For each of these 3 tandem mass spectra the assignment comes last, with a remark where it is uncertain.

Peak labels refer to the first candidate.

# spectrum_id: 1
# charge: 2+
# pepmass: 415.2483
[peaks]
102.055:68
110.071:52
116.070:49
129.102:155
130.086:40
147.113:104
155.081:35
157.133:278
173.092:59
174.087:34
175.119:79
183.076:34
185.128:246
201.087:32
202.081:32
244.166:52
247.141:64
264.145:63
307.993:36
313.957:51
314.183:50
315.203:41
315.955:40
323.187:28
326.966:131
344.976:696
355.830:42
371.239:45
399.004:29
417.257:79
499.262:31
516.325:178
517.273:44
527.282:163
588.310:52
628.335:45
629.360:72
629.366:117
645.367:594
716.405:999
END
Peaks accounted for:
147.113 → y1 +K
417.257 → y3 +NR
516.325 → y4 +V
645.367 → y5 +E
323.187 → y5²⁺
716.405 → y6 +A
185.128 → b2 +IA
527.282 → b5 +EVN
129.102 → y1-H2O
130.086 → y1-NH3
628.335 → y5-NH3
314.183 → y5-H2O²⁺
157.133 → a2
173.092 → int(AE-CO)
183.076 → int(AE-H2O)
201.087 → int(AE)
499.262 → int(EVNR)
102.055 → imm. E
Candidates:
1. IAEVNRK [95%]
Measured neutral mass: 828.482 Da

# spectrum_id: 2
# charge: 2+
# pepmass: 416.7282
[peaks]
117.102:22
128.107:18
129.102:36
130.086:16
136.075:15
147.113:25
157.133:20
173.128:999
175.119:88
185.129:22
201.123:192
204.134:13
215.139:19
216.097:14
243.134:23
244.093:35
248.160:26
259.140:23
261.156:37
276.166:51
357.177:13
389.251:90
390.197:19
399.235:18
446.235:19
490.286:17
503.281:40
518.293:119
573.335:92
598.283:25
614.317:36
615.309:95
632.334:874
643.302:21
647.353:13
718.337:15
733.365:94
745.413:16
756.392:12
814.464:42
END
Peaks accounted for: -
Candidates: unassigned
Measured neutral mass: 831.442 Da

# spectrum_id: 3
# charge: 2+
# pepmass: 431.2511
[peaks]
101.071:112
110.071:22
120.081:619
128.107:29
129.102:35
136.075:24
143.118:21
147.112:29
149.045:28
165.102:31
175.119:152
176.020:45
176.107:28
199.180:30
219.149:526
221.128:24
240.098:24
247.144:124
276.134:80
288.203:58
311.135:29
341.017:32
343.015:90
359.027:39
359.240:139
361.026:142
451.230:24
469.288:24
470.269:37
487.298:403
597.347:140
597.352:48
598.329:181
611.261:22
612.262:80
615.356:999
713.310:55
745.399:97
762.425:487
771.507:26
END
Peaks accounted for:
175.119 → y1 +R
288.203 → y2 +L
359.240 → y3 +A
487.298 → y4 +Q
615.356 → y5 +Q
762.425 → y6 +F
247.144 → b2 +VF
469.288 → y4-H2O
470.269 → y4-NH3
598.329 → y5-NH3
745.399 → y6-NH3
219.149 → a2
276.134 → int(FQ)
101.071 → imm. Q
120.081 → imm. F
Candidates:
1. VFQQALR [98%]
Measured neutral mass: 860.488 Da

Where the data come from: The sample under study is from Nicotiana benthamiana. Proteins were subjected to digestion with trypsin. Charge deconvolution was applied to those fragments whose charge was readable.